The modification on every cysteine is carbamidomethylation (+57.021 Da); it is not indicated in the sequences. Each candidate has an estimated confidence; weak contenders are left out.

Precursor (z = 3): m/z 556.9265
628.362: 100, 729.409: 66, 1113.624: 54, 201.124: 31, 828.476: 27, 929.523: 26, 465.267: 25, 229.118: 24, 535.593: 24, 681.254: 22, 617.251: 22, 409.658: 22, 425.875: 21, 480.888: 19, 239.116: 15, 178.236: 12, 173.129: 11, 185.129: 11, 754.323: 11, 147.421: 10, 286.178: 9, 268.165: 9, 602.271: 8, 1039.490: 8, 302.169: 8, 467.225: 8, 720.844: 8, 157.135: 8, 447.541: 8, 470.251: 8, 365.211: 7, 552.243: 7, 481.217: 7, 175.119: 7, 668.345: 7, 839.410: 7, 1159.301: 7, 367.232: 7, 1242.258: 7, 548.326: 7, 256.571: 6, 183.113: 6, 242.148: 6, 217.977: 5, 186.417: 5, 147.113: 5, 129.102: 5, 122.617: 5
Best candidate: LDTHVTLAHDDEM[Oxidation]R (confidence 0.90)
Calculated monoisotopic mass: 1667.7573 Da
Error: +0.2 ppm
Share of listed intensity explained: 26%
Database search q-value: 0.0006
Source protein: RE1-silencing transcription factor-like isoform X4 (LOC113493546, A0A7E5VGK3)
Protein positions: 475-488
Observed mass: 1667.758 Da
Order not fixed by the main ion series: L1-D2, T3-H4, T6-A8, D10-M13
Assignments: 175.12 [y1] | 201.12 [a2] | 229.12 [b2] | 302.17 [a3] | 409.66 [y6 2+] | 467.23 [b4] | 480.89 [y12 3+] | 535.59 [precursor-CH4SO 3+] | 552.24 [y9 2+] | 617.25 [y5-CH4SO] | 681.25 [y5]

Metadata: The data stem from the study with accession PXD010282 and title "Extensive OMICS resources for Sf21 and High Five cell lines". The study covers Spodoptera frugiperda and Trichoplusia ni. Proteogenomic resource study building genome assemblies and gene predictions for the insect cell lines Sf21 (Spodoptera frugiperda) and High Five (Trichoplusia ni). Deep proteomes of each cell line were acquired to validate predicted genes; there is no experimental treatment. The sample: strain: High Five; material: cells; extract: tryptic peptides, high pH reversed-phase prefractionated; method: MaxQuant Andromeda peak list, HCD FTMS. Proteins were digested with trypsin. Charge deconvolution was applied to those fragments whose charge was readable.